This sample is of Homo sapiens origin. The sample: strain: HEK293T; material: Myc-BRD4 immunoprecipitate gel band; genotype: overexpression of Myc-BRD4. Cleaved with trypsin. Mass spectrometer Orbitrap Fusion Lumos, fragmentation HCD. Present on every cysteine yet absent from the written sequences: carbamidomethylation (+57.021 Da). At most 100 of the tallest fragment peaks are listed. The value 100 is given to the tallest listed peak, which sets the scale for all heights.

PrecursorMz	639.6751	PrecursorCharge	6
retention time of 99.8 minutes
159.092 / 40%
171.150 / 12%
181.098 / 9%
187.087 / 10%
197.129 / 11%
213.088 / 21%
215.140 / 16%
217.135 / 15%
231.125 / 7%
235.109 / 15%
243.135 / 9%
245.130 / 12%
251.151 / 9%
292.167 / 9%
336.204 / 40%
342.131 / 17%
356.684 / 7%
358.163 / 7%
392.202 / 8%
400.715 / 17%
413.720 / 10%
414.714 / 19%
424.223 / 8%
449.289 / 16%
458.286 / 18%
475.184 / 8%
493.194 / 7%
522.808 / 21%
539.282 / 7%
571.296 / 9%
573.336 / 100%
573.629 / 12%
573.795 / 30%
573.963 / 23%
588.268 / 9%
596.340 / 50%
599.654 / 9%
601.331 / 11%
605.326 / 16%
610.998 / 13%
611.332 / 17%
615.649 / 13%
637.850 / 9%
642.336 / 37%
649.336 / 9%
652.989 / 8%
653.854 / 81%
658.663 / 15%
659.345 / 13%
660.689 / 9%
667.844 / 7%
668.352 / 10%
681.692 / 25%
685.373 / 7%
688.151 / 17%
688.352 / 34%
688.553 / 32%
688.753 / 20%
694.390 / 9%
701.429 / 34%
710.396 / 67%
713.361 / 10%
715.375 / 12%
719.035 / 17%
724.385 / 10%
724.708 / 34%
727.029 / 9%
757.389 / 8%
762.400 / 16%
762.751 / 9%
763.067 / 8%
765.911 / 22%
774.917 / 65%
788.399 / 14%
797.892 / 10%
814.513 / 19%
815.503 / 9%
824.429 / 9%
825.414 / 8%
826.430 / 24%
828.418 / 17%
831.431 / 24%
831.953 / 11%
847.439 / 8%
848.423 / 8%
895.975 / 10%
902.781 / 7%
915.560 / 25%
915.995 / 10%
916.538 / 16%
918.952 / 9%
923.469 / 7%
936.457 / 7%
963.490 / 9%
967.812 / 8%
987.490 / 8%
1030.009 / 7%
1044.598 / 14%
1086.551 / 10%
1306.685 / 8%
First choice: VVHIIQSREPS[Formyl]LKNSNPDEIEIDFETLKPSTLR
Probability: 45%
Other possibilities: VVHIIQS[Formyl]REPSLKNSNPDEIEIDFETLKPSTLR (prob. 40%); other (prob. 15%)
Identified fragments (first sequence): a2 171.15; int(TL-18) 197.13; int(PS[Formyl]) 213.09; int(TL) 215.14; int(EI) 243.14; int(HI) 251.15; b3 336.20; int(EPS[Formyl]) 342.13; int(DEI) 358.16; b4 449.29; y8^2+ 458.29; int(DFET) 493.19; y9^2+ 522.81; y5 573.34; y10^2+ 596.34; b16^3+ 611.00; b16^3+ M+1 611.33; b11^2+ 637.85; y11^2+ 653.85; y17^3+ 668.35; b18^3+ 681.69; b12-18^2+ 685.37; b12^2+ 694.39; y6 701.43; y12^2+ 710.40; b19^3+ 724.71; b20^3+ 762.40; y13-18^2+ 765.91; y13^2+ 774.92; y7 814.51; y15^2+ 895.98; y8 915.56; b16^2+ 916.00; b8-17 916.54; y9 1044.60; b19^2+ 1086.55; y11 1306.69